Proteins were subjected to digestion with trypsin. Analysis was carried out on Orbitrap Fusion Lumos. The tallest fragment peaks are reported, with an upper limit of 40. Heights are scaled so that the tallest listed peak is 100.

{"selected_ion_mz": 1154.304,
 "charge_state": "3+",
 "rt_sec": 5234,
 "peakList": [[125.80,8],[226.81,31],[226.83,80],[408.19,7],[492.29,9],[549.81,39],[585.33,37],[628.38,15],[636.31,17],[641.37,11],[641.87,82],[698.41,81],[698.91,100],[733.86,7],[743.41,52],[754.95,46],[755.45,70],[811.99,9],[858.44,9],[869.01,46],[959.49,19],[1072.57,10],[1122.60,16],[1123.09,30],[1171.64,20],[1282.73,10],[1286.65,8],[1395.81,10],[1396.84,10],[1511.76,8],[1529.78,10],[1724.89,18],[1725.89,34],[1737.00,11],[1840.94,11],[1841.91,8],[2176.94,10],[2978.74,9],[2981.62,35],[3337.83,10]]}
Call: (+304.21)-MK(+304.21)DDAIIILDPVNQDVITDGLNNGIR
Confidence in the match: firm, 99%
Mods: a TMTpro tag on the N-terminus and a TMTpro tag on K2 | Backbone bonds with an ion: 12 of 25 | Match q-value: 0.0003 | Measured neutral mass: 3459.890 Da | Order taken from the database: M1-D3, L9-D10, P11-D15, G20-R26
Interpreted peaks: b3^2+ 492.29, b4^2+ 549.81, b5^2+ 585.33, b6^2+ 641.87, b7^2+ 698.41, b7^2+ isotope 698.91, y7 743.41, b8^2+ 754.95, b8^2+ isotope 755.45, y8 858.44, b10^2+ 869.01, y9 959.49, y10 1072.57, y11 1171.64, b6 1282.73, b7 1395.81, y16 1724.89, y16 isotope 1725.89, b10 1737.00